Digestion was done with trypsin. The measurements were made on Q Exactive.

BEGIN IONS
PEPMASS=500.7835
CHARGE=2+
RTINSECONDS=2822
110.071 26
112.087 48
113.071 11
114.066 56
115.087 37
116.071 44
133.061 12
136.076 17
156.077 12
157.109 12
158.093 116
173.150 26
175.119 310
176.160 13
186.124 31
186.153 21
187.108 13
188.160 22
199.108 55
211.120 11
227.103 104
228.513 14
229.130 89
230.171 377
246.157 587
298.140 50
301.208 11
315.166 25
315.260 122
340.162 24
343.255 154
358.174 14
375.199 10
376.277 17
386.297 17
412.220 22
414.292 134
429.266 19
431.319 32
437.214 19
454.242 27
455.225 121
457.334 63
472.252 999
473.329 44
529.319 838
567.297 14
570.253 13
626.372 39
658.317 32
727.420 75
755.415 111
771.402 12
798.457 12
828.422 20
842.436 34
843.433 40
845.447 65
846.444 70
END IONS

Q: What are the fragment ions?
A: y1 +R at 175.119; y2 +A at 246.157; y3 +E at 375.199; y4 +P at 472.252; y6 +AD at 658.317; b1 +(tmt)-I at 343.255; b2 +A at 414.292; b3 +D at 529.319; b4 +P at 626.372; b5 +E at 755.415; y1-H2O at 157.109; y1-NH3 at 158.093; y2-NH3 at 229.130; y3-NH3 at 358.174; y4-H2O at 454.242; y4-NH3 at 455.225; y5-NH3 at 570.253; a1 at 315.260; a2 at 386.297; a5 at 727.420; internal PE-CO at 199.108; internal PE at 227.103; internal PEA at 298.140; R-NH3 immonium at 112.087; intact tag at 230.171

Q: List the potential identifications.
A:
* (tmt)-IADPEAR (very high, 99%)

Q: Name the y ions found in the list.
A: y1, y2, y3, y4 and y6.

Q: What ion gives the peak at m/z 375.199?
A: Identity of m/z 375.199: y3 - the last 3 residues (EAR), charge 1+.